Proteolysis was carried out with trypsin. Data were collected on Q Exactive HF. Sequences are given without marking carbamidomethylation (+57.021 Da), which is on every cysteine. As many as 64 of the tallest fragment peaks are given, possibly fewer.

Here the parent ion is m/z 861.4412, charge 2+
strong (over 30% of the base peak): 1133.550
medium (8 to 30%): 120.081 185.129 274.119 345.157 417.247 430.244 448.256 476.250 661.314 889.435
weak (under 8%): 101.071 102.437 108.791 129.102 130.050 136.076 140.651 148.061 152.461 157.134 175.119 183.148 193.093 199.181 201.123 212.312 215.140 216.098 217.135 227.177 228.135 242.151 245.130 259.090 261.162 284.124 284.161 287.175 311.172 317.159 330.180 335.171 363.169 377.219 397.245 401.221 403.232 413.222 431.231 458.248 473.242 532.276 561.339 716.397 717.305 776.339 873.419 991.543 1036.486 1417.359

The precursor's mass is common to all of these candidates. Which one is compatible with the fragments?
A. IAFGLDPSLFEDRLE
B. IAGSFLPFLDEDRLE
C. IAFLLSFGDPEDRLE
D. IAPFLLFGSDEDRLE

B, that is, IAGSFLPFLDEDRLE.

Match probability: 99%
Peak annotations:
1133.550	y9
120.081	F immonium
661.314	y5
417.247	y3
185.129	b2
448.256	a5
889.435	y7
476.250	b5
776.339	y6
217.135	int(PF-CO)
458.248	b5-H2O
1036.486	y8
157.134	a2
311.172	b4-H2O
148.061	y1
363.169	int(AGSF)
532.276	y4
242.151	b3
245.130	int(PF)
216.098	int(AGS)
130.050	y1-H2O
261.162	int(FL)
473.242	int(PFLD)